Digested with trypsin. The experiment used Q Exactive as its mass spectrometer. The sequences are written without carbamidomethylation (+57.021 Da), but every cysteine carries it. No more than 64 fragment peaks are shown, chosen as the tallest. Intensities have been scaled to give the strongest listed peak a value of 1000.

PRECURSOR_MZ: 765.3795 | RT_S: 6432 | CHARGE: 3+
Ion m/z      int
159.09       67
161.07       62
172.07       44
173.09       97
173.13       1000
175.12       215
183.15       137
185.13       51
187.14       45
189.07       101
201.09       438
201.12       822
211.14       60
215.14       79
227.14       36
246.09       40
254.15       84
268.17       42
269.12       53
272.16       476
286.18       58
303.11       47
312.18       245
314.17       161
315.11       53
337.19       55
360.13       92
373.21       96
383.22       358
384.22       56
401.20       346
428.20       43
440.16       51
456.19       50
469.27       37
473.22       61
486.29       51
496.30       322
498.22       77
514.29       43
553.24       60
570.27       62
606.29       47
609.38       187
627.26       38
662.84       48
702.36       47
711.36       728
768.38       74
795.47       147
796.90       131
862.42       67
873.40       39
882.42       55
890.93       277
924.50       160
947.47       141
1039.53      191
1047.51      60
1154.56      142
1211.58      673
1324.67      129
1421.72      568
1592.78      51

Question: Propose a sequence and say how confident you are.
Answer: SLAELGMGNPLGDDEWLLAHR 99%

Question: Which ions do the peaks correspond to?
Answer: 159.09 (immonium W), 161.07 (internal GM-CO), 172.07 (internal GN), 173.09 (internal AE-CO), 173.13 (a2), 175.12 (y1), 183.15 (internal PL-CO), 185.13 (internal LA), 189.07 (internal GM), 201.09 (internal AE), 201.12 (b2), 211.14 (internal PL), 246.09 (internal GMG), 254.15 (b3-H2O), 268.17 (internal PLG), 269.12 (internal GNP), 272.16 (b3), 303.11 (internal MGN), 312.18 (y2), 314.17 (internal LAE), 360.13 (internal GMGN), 373.21 (a4), 401.20 (b4), 486.29 (a5), 496.30 (y4), 498.22 (internal PLGDD), 514.29 (b5), 606.29 (y10²⁺), 609.38 (y5), 627.26 (internal PLGDDE), 662.84 (y11²⁺), 702.36 (b7), 711.36 (y12²⁺), 768.38 (y13²⁺), 795.47 (y6), 796.90 (y14²⁺), 862.42 (y15²⁺), 882.42 (y16-NH3²⁺), 890.93 (y16²⁺), 924.50 (y7), 947.47 (y17²⁺), 1039.53 (y8), 1047.51 (y19²⁺), 1154.56 (y9), 1211.58 (y10), 1324.67 (y11), 1421.72 (y12), 1592.78 (y14)

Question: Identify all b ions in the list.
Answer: b2, b3, b4, b5 and b7.

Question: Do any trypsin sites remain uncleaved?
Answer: No site was missed.